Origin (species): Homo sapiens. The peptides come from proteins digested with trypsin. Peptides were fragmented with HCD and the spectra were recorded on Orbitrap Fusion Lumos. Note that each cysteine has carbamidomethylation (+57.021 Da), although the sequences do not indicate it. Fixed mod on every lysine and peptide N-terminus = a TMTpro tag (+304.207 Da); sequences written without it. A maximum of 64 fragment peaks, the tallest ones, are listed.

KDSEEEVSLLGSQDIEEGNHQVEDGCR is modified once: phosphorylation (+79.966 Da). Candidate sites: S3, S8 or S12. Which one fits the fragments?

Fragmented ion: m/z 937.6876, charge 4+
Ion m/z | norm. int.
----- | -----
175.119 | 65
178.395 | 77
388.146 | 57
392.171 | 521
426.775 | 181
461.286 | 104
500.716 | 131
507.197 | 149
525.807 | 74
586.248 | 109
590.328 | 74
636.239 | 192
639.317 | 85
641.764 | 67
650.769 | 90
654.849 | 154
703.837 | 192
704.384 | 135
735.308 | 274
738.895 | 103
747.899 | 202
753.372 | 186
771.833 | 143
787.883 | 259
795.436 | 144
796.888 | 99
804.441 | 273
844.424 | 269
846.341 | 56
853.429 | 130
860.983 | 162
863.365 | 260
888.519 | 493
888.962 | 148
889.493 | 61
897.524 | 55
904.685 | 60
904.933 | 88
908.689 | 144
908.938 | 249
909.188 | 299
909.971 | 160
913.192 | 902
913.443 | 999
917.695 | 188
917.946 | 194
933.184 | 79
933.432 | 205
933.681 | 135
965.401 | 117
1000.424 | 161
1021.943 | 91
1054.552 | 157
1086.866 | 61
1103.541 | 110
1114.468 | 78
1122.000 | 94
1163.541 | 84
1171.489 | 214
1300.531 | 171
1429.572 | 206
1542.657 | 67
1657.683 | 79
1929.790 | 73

Looking at b6++ at 703.837, b7++ at 753.372 and y20++ at 1122.000, the match is with S3, not with S8. Localization to S3 is in line with b6++ at 703.837, b7++ at 753.372 and b10++ at 909.971; localization to S12 is not. S3 is the site: KDS[Phospho]EEEVSLLGSQDIEEGNHQVEDGCR.

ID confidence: 99%
Marked peaks: 175.12 is y1+, 388.15 is internal-GSQD, 392.17 is y3+, 426.78 is b2++, 461.29 is b3-H3PO4++, 500.72 is y8++, 507.20 is y4+, 525.81 is b4-H3PO4++, 586.25 is y10++, 590.33 is b5-H3PO4++, 636.24 is y5+, 639.32 is b5++, 641.76 is y11-H2O++, 650.77 is y11++, 654.85 is b6-H3PO4++, 703.84 is b6++, 704.38 is b7-H3PO4++, 735.31 is y6+, 747.90 is b8-H3PO4++, 753.37 is b7++, 771.83 is y13++, 787.88 is b8-H2O++, 796.89 is b8++, 804.44 is b9-H3PO4++, 844.42 is b9-H2O++, 846.34 is y7-NH3+, 853.43 is b9++, 860.98 is b10-H3PO4++, 863.37 is y7+, 889.49 is b11-H3PO4++, 909.97 is b10++, 913.19 is precursor-H3PO4++++, 913.44 is precursor-H3PO4++++ iso1, 933.18 is precursor-H2O++++, 933.43 is precursor-NH3++++, 933.68 is precursor-NH3++++ iso1, 965.40 is y17++, 1000.42 is y8+, 1021.94 is y18++, 1054.55 is b14-H3PO4++, 1103.54 is b14++, 1114.47 is y9+, 1122.00 is y20++, 1171.49 is y10+, 1300.53 is y11+, 1429.57 is y12+, 1542.66 is y13+, 1657.68 is y14+, 1929.79 is y17+